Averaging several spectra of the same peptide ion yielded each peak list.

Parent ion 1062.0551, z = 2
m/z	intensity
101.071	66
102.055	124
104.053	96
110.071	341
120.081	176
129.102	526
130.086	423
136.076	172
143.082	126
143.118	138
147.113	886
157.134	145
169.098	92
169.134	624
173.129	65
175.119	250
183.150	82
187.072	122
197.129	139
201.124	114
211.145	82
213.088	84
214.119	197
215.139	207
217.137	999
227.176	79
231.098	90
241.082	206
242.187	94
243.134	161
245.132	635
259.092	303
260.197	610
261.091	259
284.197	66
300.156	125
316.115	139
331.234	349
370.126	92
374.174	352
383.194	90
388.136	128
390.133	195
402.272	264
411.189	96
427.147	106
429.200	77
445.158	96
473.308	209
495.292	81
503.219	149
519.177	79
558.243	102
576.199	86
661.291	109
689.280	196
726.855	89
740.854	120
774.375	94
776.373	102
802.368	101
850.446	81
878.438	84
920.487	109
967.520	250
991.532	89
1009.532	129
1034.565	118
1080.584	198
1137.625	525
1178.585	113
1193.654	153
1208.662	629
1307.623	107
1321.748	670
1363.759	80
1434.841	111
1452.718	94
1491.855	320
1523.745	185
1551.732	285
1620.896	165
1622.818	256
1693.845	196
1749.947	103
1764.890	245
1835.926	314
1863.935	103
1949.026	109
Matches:
* LMEEEGILAGISSGAAVAAALK and a sodium ion in place of a proton (+21.982 Da), position not fixed by the fragments	confident
Protein: Cysteine synthase A (cysK, P0ABK5)
Peak annotations: 217.14 -> a2, 1321.75 -> y15, 245.13 -> b2, 1208.66 -> y14, 1137.63 -> y13, 374.17 -> b3, 1491.86 -> y17, 967.52 -> y11, 214.12 -> int AAA, 689.28 -> b6, 390.13 -> int MEE, 1620.90 -> y18, 503.22 -> b4, 316.12 -> int EEG, 388.14 -> int EEE, 300.16 -> int EGI, 102.06 -> imm E, 1434.84 -> y16, 661.29 -> a6, 1749.95 -> y19, 802.37 -> b7, 445.16 -> int EEEG, 104.05 -> imm M, 774.38 -> a7, 370.13 -> int EEE-H2O, 169.10 -> y1, 495.29 -> y5, 519.18 -> int MEEE, 429.20 -> int EEGI, 284.20 -> int GIL

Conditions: The sample is from Escherichia coli. Which fragmentation method? HCD.